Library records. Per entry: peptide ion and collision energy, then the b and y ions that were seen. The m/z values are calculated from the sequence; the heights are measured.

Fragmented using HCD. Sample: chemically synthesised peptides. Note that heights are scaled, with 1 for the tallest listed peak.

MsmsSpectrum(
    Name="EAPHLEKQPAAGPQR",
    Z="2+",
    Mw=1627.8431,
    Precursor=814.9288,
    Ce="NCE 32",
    mass_to_charge=np.array([175.119,435.199,457.252,548.283,666.363,677.325,696.379,714.889,750.408,824.437,933.479,952.532,1081.575,1194.659,1331.718]),
    I=np.array([0.07,0.16,0.10,0.11,0.09,0.08,0.50,1.00,0.14,0.23,0.05,0.24,0.35,0.23,0.09]),
    ann=["y1","b4","y4","b5","y12^2","b6","y7","y13^2","y14^2","y8","b8","y9","y10","y11","y12"]
)

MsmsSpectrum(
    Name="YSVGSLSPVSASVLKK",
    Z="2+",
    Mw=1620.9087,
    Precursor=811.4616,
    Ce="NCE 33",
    mass_to_charge=np.array([147.113,251.103,275.208,350.171,388.292,407.193,464.795,487.360,494.225,508.311,564.853,574.392,607.309,608.369,636.880,645.429,686.414,694.341,729.930,732.461,791.393,831.530,890.462,928.583,1015.615,1048.531,1128.699,1135.563,1215.731,1234.631,1272.752,1347.715,1371.821,1458.853]),
    I=np.array([0.07,0.35,0.13,0.01,0.12,0.07,0.10,0.06,0.03,0.08,0.02,0.11,0.03,0.03,0.13,0.07,0.15,0.03,0.07,0.17,0.01,0.05,0.01,1.00,0.76,0.01,0.23,0.01,0.16,0.01,0.40,0.01,0.06,0.01]),
    ann=["y1","b2","y2","b3","y3","b4","y9^2","y4","b5","y10^2","y11^2","y5","b6","y12^2","y13^2","y6","y14^2","b7","y15^2","y7","b8","y8","b9","y9","y10","b11","y11","b12","y12","b13","y13","b14","y14","y15"]
)

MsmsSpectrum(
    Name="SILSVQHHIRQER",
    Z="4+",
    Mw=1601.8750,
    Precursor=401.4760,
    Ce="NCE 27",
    mass_to_charge=np.array([175.119,201.123,294.664,325.846,351.206,368.532,401.555,419.736,430.566,432.220,468.260,488.265,505.955,552.294,601.829,645.345,701.887]),
    I=np.array([0.07,0.27,0.03,0.02,0.05,0.02,0.25,0.14,0.54,0.01,0.87,0.37,0.01,0.54,0.51,1.00,0.02]),
    ann=["y1","b2","y4^2","y7^3","y5^2","y8^3","y9^3","y6^2","y10^3","y3","y11^3","y7^2","y12^3","y8^2","y9^2","y10^2","y11^2"]
)

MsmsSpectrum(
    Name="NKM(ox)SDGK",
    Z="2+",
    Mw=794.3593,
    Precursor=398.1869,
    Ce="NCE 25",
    mass_to_charge=np.array([147.113,204.134,243.145,341.165,553.229,592.240]),
    I=np.array([0.25,1.00,0.12,0.28,0.63,0.54]),
    ann=["y1","y2","b2","y6^2","y5","b5"]
)

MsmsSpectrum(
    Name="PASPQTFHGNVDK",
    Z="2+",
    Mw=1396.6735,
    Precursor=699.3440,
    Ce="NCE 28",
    mass_to_charge=np.array([147.113,169.097,256.129,262.140,361.208,475.251,481.241,519.244,523.257,532.273,568.778,571.783,615.299,626.291,650.818,669.331,729.357,816.400,866.416,917.448,1037.480,1045.506,1136.548,1142.559,1229.591,1251.575,1300.628]),
    I=np.array([0.13,0.27,0.56,0.16,0.03,0.02,0.07,0.02,0.05,0.17,0.03,0.78,1.00,0.19,0.15,0.15,0.02,0.09,0.10,0.20,0.02,0.03,0.08,0.68,0.18,0.08,0.06]),
    ann=["y1","b2","b3","y2","y3","y4","b5","b10^2","y9^2","y5","b11^2","y10^2","y11^2","b12^2","y12^2","y6","b7","y7","b8","y8","b10","y9","b11","y10","y11","b12","y12"]
)

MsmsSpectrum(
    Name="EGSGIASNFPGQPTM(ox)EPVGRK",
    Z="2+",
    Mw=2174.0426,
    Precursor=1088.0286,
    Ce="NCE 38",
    mass_to_charge=np.array([187.071,274.103,331.125,360.235,444.209,556.357,656.838,685.399,1030.535,1215.615,1312.668]),
    I=np.array([0.09,0.07,0.32,0.28,0.11,1.00,0.18,0.20,0.47,0.10,0.44]),
    ann=["b2","b3","b4","y3","b5","y5","y12^2","y6","y9","y11","y12"]
)

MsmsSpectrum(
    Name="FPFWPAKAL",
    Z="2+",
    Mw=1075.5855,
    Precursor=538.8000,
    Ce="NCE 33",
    mass_to_charge=np.array([132.102,203.139,245.128,331.234,343.205,392.197,402.271,465.266,473.253,499.324,578.276,685.403,746.366,832.472,874.461,929.524,945.498]),
    I=np.array([0.16,0.19,0.72,0.20,0.02,0.21,0.06,0.32,0.04,1.00,0.15,0.55,0.11,0.22,0.05,0.08,0.02]),
    ann=["y1","y2","b2","y3","y6^2","b3","y4","y8^2","b8^2","y5","b4","y6","b6","y7","b7","y8","b8"]
)

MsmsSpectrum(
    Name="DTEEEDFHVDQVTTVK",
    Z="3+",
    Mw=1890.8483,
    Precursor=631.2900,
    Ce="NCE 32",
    mass_to_charge=np.array([147.113,217.082,246.181,346.124,347.229,448.277,475.167,513.783,547.345,587.317,644.830,675.404,709.352,773.873,790.430,838.394,889.499,1026.558,1173.626,1288.653]),
    I=np.array([0.56,0.67,0.35,0.07,0.26,0.34,0.03,0.62,0.13,0.47,0.46,0.20,0.65,0.90,0.81,1.00,0.77,0.38,0.09,0.03]),
    ann=["y1","b2","y2","b3","y3","y4","b4","y9^2","y5","y10^2","y11^2","y6","y12^2","y13^2","y7","y14^2","y8","y9","y10","y11"]
)

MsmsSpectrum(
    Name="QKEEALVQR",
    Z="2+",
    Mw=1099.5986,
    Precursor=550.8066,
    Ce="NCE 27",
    mass_to_charge=np.array([175.119,257.161,303.178,350.187,386.203,402.246,486.777,515.246,515.330,586.283,586.367,699.367,715.410,798.436,844.452,972.547]),
    I=np.array([0.14,0.03,0.23,0.01,0.08,0.32,0.20,0.02,0.29,0.01,0.39,0.01,0.45,0.01,1.00,0.02]),
    ann=["y1","b2","y2","b6^2","b3","y3","y8^2","b4","y4","b5","y5","b6","y6","b7","y7","y8"]
)

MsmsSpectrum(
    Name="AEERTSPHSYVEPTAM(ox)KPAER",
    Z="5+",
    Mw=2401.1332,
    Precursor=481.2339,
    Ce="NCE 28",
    mass_to_charge=np.array([175.119,201.087,236.629,294.143,300.677,303.479,304.162,332.490,337.659,339.511,374.195,375.199,386.185,386.844,409.713,454.715,460.237,462.881,472.251,498.231,508.763,528.914,573.285,579.762,587.278,600.346,622.819,629.297,674.310,693.818,742.344,747.382,818.419,908.422,919.467,995.454]),
    I=np.array([0.05,0.05,0.08,0.01,0.03,0.01,0.02,0.01,0.01,0.51,0.10,0.05,0.01,0.05,0.30,0.20,0.35,0.02,0.47,0.47,1.00,0.01,0.02,0.69,0.01,0.11,0.01,0.77,0.05,0.36,0.01,0.03,0.03,0.03,0.01,0.01]),
    ann=["y1","b2","y4^2","b5^2","y5^2","b8^3","y2","b9^3","b6^2","y9^3","y6^2","y3","b7^2","b10^3","y7^2","b8^2","y8^2","b12^3","y4","b9^2","y9^2","b14^3","y10^2","b10^2","b5","y5","y11^2","b11^2","b6","b12^2","b13^2","y6","y7","b8","y8","b9"]
)

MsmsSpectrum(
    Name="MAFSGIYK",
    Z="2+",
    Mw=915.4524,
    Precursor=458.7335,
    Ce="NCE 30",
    mass_to_charge=np.array([147.113,203.085,310.176,350.153,357.695,393.213,423.260,437.185,480.282,567.314,714.382,785.419]),
    I=np.array([0.10,0.38,0.52,0.03,0.02,0.01,0.04,0.01,0.14,0.40,1.00,0.95]),
    ann=["y1","b2","y2","b3","y6^2","y7^2","y3","b4","y4","y5","y6","y7"]
)

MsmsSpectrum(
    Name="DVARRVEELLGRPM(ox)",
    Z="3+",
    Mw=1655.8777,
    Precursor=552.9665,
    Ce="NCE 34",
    mass_to_charge=np.array([166.053,215.103,263.106,286.140,295.160,299.675,349.209,413.730,442.241,476.229,478.251,534.793,589.313,591.336,608.329,619.846,697.897,702.397,746.423,831.439,960.482]),
    I=np.array([0.26,0.32,1.00,0.03,0.10,0.30,0.09,0.69,0.08,0.79,0.76,0.28,0.75,0.37,0.07,0.24,0.19,0.36,0.05,0.18,0.05]),
    ann=["y1","b2","y2","b3","y5^2","b5^2","b6^2","b7^2","b4","y4","b8^2","b9^2","y5","b10^2","y10^2","b11^2","b12^2","y6","b13^2","y7","y8"]
)

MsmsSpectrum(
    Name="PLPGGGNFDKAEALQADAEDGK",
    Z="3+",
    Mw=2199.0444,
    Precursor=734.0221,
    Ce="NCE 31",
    mass_to_charge=np.array([147.113,204.134,211.144,319.161,448.204,519.241,634.268,673.333,705.305,833.364,918.424,946.448,946.935,995.461,1017.485,1146.527,1217.564,1345.659]),
    I=np.array([0.08,0.27,0.46,0.15,0.11,0.31,0.20,0.06,0.35,0.19,0.09,0.14,0.20,1.00,0.13,0.06,0.09,0.04]),
    ann=["y1","y2","b2","y3","y4","y5","y6","y13^2","y7","y8","y18^2","y9","y19^2","y20^2","y10","y11","y12","y13"]
)

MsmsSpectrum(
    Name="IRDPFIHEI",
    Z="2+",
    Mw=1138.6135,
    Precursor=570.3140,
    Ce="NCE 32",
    mass_to_charge=np.array([132.102,261.145,270.192,385.219,398.203,440.245,504.767,513.772,629.341,742.425,755.409,879.484]),
    I=np.array([0.02,0.03,0.04,0.24,0.22,0.43,0.31,0.15,0.21,1.00,0.05,0.13]),
    ann=["y1","y2","b2","b3","y3","b7^2","b8^2","y8^2","b5","b6","y6","b7"]
)